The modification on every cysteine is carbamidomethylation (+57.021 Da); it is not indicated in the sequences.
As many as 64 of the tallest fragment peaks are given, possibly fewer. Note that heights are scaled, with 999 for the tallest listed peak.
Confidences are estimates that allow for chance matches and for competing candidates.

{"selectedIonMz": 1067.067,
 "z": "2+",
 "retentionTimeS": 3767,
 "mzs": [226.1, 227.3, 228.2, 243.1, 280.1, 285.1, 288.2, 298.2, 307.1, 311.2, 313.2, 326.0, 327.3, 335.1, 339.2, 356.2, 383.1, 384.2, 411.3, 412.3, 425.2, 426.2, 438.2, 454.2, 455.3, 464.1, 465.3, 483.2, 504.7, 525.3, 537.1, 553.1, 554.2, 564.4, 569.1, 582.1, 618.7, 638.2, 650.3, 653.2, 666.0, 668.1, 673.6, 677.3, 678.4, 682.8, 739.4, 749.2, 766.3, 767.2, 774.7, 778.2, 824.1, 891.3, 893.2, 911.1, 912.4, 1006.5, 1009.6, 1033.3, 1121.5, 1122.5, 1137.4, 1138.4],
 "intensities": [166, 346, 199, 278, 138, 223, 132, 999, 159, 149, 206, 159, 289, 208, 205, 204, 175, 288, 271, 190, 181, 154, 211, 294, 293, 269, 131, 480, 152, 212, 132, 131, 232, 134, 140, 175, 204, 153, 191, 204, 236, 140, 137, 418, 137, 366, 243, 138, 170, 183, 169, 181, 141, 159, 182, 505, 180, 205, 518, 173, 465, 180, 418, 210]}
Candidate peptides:
* TPVINGALFVDDLTPYIER	98%
PTMs: none; Intensity explained: 25%; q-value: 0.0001; Source protein: Mannitol-1-phosphate 5-dehydrogenase (mtlD, P42957); Species: Bacillus subtilis; Observed mass: 2132.119 Da; Order not fixed by the main ion series: T1-V3, G6-A7, F9-V10, D12-T14, P15-R19
What each peak is: 280.1 b3-H2O | 298.2 b3 | 411.3 b4 | 525.3 b5 | 554.2 a6 | 564.4 b6-H2O | 653.2 b7 | 677.3 y5 | 678.4 y5+i | 766.3 b8 | 1006.5 y8 | 1121.5 y9 | 1122.5 y9+i

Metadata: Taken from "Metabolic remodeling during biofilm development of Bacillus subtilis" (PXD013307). The sample was sourced from Bacillus subtilis subsp. subtilis NCIB 3610 = ATCC 6051 = DSM 10. Recorded for this sample: strain: NCIB 3610; material: pellicle biofilm cells; time: 32 h. Digest: trypsin. Fragmentation method: HCD. Expect fragment mass errors of up to 0.5 m/z.